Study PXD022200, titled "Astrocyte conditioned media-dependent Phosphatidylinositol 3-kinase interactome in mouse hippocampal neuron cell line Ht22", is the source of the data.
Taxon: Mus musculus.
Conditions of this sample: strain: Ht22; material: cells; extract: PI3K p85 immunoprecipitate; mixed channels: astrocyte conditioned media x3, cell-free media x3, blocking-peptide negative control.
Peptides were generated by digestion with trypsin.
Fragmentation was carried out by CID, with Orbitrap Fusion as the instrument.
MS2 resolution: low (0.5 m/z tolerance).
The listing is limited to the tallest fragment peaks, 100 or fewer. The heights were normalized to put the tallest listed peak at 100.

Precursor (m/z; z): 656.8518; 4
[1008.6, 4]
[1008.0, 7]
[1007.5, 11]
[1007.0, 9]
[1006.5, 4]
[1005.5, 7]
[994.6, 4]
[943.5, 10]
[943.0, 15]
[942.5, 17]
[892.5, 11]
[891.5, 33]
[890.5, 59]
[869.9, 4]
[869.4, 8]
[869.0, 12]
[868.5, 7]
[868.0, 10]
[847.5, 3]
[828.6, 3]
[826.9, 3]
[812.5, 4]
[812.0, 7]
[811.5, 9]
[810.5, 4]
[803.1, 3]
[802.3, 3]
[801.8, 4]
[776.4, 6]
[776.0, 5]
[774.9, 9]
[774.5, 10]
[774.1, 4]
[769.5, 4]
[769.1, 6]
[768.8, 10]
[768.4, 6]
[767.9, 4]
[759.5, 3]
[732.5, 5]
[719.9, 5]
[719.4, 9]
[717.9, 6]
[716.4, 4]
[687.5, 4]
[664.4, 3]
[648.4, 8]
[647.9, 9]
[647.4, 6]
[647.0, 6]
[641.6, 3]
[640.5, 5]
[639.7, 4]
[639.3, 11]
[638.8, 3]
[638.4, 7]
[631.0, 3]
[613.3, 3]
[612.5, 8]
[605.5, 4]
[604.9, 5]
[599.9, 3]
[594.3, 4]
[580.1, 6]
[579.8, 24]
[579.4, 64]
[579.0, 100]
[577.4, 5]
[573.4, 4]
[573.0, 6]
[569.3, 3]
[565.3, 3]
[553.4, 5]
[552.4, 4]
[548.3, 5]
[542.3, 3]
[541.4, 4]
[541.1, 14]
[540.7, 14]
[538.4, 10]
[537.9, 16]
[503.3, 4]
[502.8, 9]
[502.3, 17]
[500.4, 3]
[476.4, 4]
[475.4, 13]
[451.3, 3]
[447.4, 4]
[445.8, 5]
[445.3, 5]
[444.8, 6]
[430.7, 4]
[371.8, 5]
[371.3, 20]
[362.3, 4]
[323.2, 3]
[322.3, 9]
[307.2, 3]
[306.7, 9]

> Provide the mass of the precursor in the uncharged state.
With 1.00728 as the proton mass, (m/z − 1.00728) × 4 = 2623.378 Da.

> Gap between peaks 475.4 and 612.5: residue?
The difference is 137.1, which corresponds to histidine (H), residue mass 137.1.

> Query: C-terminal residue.
Arginine [R].

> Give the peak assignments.
579.0 -> b10³⁺, 890.5 -> y7, 891.5 -> y7 iso1, 371.3 -> b4²⁺, 942.5 -> y13²⁺, 502.3 -> b6²⁺, 537.9 -> b7²⁺, 475.4 -> b2, 869.0 -> y12²⁺, 1007.5 -> y14²⁺, 868.0 -> b10²⁺, 768.8 -> b15³⁺, 811.5 -> y11²⁺, 322.3 -> y2, 306.7 -> b3²⁺, 719.4 -> y9²⁺, 612.5 -> b3, 1005.5 -> y8, 362.3 -> b1, 1006.5 -> y8 iso1, 476.4 -> b2 iso1, 451.3 -> y3, 664.4 -> y5, 613.3 -> b3 iso1, 565.3 -> y4

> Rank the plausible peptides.
(itraq8)-GLHEFDALK(itraq8)DPEVNEFR
P(correct): 99%
Other possibilities: -

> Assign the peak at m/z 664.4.
m/z 664.4 is identified as y5, representing the last 5 residues (VNEFR), charge 1+.